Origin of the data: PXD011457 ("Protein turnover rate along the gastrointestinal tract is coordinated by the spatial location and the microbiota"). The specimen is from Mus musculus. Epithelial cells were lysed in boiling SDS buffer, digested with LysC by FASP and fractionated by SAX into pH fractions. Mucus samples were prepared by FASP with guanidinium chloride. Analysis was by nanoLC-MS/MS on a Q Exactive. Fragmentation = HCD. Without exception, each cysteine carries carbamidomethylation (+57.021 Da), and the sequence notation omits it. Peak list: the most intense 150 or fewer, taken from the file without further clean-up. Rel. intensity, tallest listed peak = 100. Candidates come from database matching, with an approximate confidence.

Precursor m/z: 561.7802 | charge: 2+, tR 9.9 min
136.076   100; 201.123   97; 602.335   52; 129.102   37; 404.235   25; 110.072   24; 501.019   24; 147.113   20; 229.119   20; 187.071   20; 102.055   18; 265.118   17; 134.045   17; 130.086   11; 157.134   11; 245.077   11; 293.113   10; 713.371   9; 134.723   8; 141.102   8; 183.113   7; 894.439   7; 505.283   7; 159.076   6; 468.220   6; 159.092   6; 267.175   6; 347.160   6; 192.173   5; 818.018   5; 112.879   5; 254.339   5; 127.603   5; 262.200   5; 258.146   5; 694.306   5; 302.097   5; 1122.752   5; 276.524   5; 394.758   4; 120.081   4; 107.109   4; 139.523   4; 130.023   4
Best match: DLYEPTHGGK(+6.02) (prob. 99%)
Theoretical neutral mass: 1121.5449 Da
Precursor mass error: +0.9 ppm
Cleavages seen: 5 of 9
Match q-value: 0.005
Ion assignments: 267.175 y3, 404.235 y4, 505.283 y5, 602.335 y6, 894.439 y8, 229.119 b2, 713.371 y7-H2O, 201.123 a2, 265.118 internal-YE-CO, 293.113 internal-YE, 102.055 imm. E, 110.072 imm. H, 136.076 imm. Y